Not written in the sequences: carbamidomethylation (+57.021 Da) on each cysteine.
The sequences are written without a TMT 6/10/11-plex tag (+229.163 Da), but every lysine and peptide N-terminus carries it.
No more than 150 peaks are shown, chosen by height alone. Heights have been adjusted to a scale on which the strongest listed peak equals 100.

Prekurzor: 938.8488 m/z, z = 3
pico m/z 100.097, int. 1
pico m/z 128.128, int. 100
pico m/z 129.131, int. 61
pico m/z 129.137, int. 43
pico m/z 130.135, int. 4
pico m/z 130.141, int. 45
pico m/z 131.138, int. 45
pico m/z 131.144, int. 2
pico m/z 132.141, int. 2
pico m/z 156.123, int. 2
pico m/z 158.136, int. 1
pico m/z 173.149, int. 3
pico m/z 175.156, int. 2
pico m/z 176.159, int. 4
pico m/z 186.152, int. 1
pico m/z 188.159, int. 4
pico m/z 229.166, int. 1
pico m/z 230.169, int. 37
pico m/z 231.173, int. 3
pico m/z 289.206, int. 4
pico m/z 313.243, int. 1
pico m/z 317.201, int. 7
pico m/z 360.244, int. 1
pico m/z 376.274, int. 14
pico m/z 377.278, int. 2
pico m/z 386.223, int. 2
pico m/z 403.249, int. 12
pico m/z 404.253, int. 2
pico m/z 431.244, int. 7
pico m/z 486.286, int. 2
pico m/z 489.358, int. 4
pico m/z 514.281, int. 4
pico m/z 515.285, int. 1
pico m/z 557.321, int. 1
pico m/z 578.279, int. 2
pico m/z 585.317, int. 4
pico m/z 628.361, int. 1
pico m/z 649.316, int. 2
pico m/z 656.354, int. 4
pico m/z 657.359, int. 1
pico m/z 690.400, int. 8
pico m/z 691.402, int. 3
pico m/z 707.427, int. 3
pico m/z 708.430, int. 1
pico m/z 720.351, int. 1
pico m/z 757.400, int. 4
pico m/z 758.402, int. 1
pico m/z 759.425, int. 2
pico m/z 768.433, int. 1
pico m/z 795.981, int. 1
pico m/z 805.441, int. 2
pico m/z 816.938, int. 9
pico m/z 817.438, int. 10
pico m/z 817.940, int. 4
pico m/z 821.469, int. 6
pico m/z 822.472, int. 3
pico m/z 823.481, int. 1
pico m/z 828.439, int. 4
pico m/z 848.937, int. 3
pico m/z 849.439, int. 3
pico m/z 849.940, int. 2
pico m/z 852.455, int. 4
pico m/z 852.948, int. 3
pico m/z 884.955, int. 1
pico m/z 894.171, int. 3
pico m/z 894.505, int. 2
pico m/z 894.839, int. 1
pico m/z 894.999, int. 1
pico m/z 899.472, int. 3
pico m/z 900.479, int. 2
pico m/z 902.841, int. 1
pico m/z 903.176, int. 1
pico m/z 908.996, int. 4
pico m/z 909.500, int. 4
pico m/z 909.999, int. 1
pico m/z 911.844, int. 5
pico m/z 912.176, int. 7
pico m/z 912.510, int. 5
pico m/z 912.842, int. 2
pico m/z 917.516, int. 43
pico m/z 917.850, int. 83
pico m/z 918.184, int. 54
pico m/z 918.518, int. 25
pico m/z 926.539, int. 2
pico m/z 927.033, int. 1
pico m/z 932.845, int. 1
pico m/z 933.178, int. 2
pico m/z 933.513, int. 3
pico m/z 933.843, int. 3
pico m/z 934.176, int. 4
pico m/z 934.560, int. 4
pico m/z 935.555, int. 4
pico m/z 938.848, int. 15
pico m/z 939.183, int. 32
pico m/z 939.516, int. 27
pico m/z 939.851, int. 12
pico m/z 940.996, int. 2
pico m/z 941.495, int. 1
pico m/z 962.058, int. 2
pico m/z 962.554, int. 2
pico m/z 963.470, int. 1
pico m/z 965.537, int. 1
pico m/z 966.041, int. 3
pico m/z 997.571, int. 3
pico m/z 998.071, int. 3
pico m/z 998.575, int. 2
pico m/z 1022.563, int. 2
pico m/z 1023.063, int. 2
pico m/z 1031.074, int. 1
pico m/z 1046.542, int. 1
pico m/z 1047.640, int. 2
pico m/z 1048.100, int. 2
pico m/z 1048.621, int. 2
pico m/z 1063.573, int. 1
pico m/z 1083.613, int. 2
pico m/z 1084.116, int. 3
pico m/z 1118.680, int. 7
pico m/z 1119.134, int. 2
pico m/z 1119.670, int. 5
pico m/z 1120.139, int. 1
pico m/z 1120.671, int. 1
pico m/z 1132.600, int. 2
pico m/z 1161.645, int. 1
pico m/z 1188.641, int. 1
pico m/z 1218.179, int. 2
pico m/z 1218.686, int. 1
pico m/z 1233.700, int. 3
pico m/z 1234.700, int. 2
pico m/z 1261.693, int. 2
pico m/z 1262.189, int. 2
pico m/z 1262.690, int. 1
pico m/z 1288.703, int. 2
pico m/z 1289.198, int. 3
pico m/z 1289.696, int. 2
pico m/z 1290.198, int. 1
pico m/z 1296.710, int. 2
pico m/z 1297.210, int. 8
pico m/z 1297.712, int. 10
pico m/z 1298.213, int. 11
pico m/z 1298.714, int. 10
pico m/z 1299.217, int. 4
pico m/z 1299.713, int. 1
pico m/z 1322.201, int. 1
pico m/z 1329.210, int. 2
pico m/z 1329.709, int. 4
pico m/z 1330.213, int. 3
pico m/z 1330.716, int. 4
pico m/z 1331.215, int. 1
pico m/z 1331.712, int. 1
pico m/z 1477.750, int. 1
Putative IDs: {"SNM[Oxidation]AATAAFNKDALLNW[Dioxidation]LK": "90%"}
Molecular formula: C117[13C]12H207N28[15N]3O36S | Bond coverage: 17 of 18 | Measured neutral mass: 2813.525 Da | Stretches of unproven order: F9-N10
Fragment matches:
128.13	reporter ion
129.13	reporter ion
129.14	reporter ion
130.14	reporter ion
130.14	reporter ion
131.14	reporter ion
131.14	reporter ion
132.14	reporter ion iso1
230.17	intact tag
231.17	intact tag iso1
289.21	a1
317.20	b1
376.27	y1
377.28	y1 iso1
403.25	a2
404.25	a2 iso1
431.24	b2
489.36	y2
514.28	b3-CH4SO
515.29	b3-CH4SO iso1
578.28	b3
585.32	b4-CH4SO
649.32	b4
656.35	b5-CH4SO
657.36	b5-CH4SO iso1
690.40	y3-NH3
691.40	y3-NH3 iso1
707.43	y3
708.43	y3 iso1
720.35	b5
757.40	b6-CH4SO
758.40	b6-CH4SO iso1
795.98	y9++
821.47	y4
822.47	y4 iso1
823.48	y4 iso2
828.44	b7-CH4SO
848.94	b12++
849.44	b12++ iso1
849.94	b12++ iso2
899.47	b8-CH4SO
900.48	b8-CH4SO iso1
917.52	prec-CH4SO+++
917.85	prec-CH4SO+++ iso1
918.18	prec-CH4SO+++ iso2
918.52	prec-CH4SO+++ iso3
926.54	y11++
927.03	y11++ iso1
932.85	prec-H2O+++
933.18	prec-H2O+++ iso1
933.51	prec-H2O+++ iso2
933.84	prec-H2O+++ iso3
934.56	y5
935.56	y5 iso1
938.85	prec+++
939.18	prec+++ iso1
939.52	prec+++ iso2
939.85	prec+++ iso3
941.00	b14++
941.50	b14++ iso1
962.06	y12++
962.55	y12++ iso1
963.47	b8
997.57	y13++
998.07	y13++ iso1
998.58	y13++ iso2
1046.54	b9-CH4SO
1047.64	y6
1048.10	y14++
1083.61	y15++
1084.12	y15++ iso1
1118.68	y7
1119.13	y16++
1233.70	y8
1234.70	y8 iso1

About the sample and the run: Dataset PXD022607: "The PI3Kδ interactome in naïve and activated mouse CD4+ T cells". The sample derives from Mus musculus. Sample details: material: CD4+ T cell blasts; extract: streptavidin affinity purification; mixed: p110δ-AviTag vs control pull-down, unstimulated vs TCR-stimulated. Digestion of the proteins employed trypsin. For these measurements the instrument was Q Exactive Plus and fragmentation was done by HCD.